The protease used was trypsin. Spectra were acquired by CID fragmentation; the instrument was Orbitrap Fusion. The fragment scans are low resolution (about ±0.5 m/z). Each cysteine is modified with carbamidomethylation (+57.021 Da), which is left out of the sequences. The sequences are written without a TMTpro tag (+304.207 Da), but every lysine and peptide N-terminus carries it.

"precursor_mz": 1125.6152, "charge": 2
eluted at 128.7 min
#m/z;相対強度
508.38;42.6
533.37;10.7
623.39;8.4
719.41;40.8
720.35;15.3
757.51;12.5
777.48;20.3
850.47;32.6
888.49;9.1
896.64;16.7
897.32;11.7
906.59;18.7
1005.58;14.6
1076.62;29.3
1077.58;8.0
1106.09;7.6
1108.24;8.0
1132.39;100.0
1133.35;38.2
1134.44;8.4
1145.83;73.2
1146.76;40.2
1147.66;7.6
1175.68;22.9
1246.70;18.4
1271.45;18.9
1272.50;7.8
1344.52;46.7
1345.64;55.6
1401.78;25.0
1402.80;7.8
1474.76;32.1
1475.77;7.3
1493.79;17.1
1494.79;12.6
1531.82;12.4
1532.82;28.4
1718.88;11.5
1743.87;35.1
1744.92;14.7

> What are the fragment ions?
508.38 -> y2 | 533.37 -> b2 | 850.47 -> b5 | 1076.62 -> b7 | 1175.68 -> b8 | 1246.70 -> b9 | 1345.64 -> b10 | 1474.76 -> b11 | 888.49 -> y6-NH3 | 757.51 -> y12-H2O^2+ | 719.41 -> b4 or y4 | 1531.82 -> y12 or b12 | 1077.58 -> b7 13C | 1475.77 -> b11 13C

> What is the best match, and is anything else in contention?
1. LDADMPEVAVEGPNGK: 90%

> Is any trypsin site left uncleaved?
Count: 0.

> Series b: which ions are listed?
b2, b5, b7, b8, b9, b10 and b11.

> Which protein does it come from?
Neuroblast differentiation-associated protein AHNAK (AHNAK, Q09666), residues 2353 to 2368.